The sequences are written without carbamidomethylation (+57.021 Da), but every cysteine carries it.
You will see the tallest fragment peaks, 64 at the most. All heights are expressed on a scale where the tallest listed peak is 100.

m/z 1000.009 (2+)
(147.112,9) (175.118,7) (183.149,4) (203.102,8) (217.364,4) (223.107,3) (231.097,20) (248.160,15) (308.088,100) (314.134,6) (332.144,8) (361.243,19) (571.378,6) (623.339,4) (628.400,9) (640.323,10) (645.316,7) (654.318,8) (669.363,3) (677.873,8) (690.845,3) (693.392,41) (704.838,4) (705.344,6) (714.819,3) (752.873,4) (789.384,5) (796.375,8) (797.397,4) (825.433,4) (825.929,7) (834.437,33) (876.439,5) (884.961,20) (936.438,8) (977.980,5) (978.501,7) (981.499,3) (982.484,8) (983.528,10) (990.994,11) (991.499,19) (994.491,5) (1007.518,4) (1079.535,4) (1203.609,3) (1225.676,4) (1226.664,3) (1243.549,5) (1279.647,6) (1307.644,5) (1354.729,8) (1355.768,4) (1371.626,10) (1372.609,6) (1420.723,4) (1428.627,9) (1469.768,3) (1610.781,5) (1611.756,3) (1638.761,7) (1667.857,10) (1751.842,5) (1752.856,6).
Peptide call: VVHRSNIEQNQM(+15.99)DALTK 75%
Neutral mass: 1998.003 Da
Ion assignments: 147.112 y1, 248.160 y2, 361.243 y3, 936.438 y8, 990.994 prec-18(2+), 991.499 prec-17(2+), 1638.761 b14, 1751.842 b15, 1752.856 b15 M+1

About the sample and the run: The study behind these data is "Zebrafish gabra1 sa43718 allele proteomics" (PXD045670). Organism(s): Danio rerio. Conditions of this sample: material: whole brain homogenate. Digestion: trypsin. Instrument used: Q Exactive.